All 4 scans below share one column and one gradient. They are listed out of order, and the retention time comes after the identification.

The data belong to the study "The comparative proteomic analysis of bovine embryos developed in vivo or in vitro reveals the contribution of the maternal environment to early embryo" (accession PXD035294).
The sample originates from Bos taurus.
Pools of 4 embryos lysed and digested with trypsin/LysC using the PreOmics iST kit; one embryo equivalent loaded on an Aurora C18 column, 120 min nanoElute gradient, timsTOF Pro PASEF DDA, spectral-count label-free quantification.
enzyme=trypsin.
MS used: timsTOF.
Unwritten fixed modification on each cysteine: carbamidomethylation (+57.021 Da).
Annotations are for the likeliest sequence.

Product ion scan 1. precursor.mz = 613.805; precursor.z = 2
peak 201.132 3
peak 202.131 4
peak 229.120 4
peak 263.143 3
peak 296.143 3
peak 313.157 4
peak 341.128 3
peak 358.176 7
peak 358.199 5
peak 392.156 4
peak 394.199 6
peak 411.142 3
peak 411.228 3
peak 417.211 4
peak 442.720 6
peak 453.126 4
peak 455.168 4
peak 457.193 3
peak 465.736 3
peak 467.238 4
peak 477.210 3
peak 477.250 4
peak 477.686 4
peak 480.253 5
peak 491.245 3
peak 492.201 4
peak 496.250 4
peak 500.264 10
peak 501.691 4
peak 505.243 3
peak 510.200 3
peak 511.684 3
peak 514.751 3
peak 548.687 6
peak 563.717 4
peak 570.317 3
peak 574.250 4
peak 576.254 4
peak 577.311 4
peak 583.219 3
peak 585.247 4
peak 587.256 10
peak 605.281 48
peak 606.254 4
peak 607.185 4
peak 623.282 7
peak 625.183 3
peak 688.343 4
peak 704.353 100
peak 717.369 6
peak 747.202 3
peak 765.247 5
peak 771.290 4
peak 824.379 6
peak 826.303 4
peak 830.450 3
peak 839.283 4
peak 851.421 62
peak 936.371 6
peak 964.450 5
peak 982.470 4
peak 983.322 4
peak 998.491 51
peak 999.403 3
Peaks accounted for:
* 491.245 = y4
* 605.281 = y5
* 704.353 = y6
* 851.421 = y7
* 998.491 = y8
* 229.120 = b2
* 417.211 = y7-H2O^2
* 358.176 = b3-H2O
* 505.243 = b4-H2O
Possible sequences:
1) EVFFVNDQTK: 0.99
Recorded at 42.9 min

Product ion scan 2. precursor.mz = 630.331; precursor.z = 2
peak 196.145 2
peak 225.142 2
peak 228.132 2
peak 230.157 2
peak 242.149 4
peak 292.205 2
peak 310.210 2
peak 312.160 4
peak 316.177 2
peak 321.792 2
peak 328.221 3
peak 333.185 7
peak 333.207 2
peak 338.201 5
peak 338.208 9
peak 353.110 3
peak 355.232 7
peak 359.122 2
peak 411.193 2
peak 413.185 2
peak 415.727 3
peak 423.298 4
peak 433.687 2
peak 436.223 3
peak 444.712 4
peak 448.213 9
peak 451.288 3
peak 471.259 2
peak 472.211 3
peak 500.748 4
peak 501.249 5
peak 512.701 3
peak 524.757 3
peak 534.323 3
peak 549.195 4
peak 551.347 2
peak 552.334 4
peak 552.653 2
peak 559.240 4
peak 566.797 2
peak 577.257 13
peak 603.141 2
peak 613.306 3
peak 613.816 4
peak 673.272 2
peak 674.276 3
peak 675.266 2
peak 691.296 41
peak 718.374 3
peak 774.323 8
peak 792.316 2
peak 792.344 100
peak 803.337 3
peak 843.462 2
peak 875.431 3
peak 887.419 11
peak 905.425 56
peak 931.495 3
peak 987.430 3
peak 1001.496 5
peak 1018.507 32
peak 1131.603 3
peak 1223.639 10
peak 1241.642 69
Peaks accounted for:
* 333.185 = y3
* 448.213 = y4
* 577.257 = y5
* 691.296 = y6
* 792.344 = y7
* 905.425 = y8
* 1018.507 = y9
* 1131.603 = y10
* 242.149 = b2
* 355.232 = b3
* 559.240 = y5-H2O
* 674.276 = y6-NH3
* 774.323 = y7-H2O
* 887.419 = y8-H2O
* 444.712 = y8-NH3^2
* 1001.496 = y9-NH3
* 500.748 = y9-H2O^2
* 501.249 = y9-NH3^2
* 338.208 = b3-NH3
* 451.288 = b4-NH3
* 551.347 = b5-H2O
* 552.334 = b5-NH3
* 310.210 = int LLT-H2O
* 328.221 = int LLT
Possible sequences:
1) QLLLTNEDASR: 0.99
Recorded at 33.5 min

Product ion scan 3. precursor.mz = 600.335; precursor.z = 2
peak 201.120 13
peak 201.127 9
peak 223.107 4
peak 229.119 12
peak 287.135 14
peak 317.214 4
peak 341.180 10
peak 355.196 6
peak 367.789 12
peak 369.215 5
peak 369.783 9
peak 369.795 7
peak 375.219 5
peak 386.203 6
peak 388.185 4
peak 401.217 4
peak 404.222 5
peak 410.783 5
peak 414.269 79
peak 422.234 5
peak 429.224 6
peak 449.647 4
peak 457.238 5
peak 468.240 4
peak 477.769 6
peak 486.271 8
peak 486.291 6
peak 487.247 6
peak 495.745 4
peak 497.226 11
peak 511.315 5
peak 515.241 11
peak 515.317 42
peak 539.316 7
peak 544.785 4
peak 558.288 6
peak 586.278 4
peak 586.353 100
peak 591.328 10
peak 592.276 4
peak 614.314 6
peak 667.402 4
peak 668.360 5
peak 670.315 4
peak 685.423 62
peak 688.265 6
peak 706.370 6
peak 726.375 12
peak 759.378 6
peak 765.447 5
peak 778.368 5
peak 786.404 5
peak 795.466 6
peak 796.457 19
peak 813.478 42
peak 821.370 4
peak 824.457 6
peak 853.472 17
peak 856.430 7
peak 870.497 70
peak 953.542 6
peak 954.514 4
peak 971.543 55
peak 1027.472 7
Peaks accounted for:
* 317.214 = y3
* 414.269 = y4
* 515.317 = y5
* 586.353 = y6
* 685.423 = y7
* 813.478 = y8
* 870.497 = y9
* 971.543 = y10
* 486.271 = y10^2
* 229.119 = b2
* 515.241 = b5
* 614.314 = b6
* 786.404 = b8
* 667.402 = y7-H2O
* 795.466 = y8-H2O
* 796.457 = y8-NH3
* 853.472 = y9-NH3
* 953.542 = y10-H2O
* 954.514 = y10-NH3
* 477.769 = y10-NH3^2
* 497.226 = b5-H2O
* 201.120 = a2
* 487.247 = a5
* 591.328 = precursor-H2O^2
* 287.135 = int TGQ
* 341.180 = int ATPA
* 386.203 = int TGQV
Possible sequences:
1) DLTGQVATPAVK: 0.99
Recorded at 38.4 min

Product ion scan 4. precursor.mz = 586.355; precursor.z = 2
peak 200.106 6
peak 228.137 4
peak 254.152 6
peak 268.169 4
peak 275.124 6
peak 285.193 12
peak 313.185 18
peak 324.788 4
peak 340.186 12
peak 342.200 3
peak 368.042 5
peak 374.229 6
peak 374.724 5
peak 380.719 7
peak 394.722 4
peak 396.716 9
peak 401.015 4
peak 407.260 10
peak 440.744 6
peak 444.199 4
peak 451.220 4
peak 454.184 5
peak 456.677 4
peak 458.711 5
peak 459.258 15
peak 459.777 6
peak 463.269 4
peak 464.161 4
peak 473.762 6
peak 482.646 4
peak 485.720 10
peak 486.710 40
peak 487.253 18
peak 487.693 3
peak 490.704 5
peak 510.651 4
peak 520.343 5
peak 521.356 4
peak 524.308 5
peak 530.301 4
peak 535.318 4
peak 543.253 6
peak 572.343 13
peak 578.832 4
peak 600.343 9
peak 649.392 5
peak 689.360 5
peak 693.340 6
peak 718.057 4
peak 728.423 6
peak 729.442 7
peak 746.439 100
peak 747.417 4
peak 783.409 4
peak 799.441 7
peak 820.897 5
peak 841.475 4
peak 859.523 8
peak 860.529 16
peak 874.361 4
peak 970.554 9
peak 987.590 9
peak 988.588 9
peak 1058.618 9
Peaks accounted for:
* 407.260 = y3
* 520.343 = y4
* 649.392 = y5
* 746.439 = y6
* 859.523 = y7
* 987.590 = y8
* 1058.618 = y9
* 313.185 = b3
* 728.423 = y6-H2O
* 970.554 = y8-NH3
* 285.193 = a3
* 340.186 = int IPE
* 487.253 = int PELF
* 988.588 = y8 iso1
Possible sequences:
1) LAQIPELFLK: 0.99
Recorded at 77.3 min